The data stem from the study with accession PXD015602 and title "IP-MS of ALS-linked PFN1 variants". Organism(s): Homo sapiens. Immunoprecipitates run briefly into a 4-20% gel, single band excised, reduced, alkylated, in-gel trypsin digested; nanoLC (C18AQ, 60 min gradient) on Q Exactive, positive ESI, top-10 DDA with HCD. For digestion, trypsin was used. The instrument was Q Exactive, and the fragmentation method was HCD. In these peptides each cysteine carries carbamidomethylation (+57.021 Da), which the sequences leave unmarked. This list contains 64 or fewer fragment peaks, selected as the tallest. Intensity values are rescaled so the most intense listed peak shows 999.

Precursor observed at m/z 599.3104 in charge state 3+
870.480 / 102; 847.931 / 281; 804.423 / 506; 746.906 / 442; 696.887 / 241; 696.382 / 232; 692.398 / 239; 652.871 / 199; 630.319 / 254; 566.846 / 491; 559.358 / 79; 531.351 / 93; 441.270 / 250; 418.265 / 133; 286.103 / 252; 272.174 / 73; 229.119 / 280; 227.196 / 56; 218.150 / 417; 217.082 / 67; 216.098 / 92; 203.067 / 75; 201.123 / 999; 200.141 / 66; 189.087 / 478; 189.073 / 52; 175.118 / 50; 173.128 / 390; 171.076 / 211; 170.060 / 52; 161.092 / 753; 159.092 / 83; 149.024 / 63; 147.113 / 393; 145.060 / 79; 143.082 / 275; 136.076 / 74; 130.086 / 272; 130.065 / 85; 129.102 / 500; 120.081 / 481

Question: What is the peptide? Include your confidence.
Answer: TSDTSGDFRNALLSLAK
Estimated confidence: confident, 99%

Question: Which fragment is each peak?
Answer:
- 120.081: immonium F
- 129.102: y1-18
- 130.086: y1-17
- 145.060: internal SG
- 147.113: y1
- 161.092: a2
- 171.076: b2-18
- 189.087: b2
- 200.141: y2-18
- 201.123: y2-17
- 203.067: internal SD
- 217.082: internal DT
- 218.150: y2
- 286.103: b3-18
- 418.265: y4
- 531.351: y5
- 566.846: y10^2
- 652.871: y12^2
- 696.382: y13^2
- 696.887: y13^2 isotope
- 746.906: y14^2
- 804.423: y15^2
- 847.931: y16^2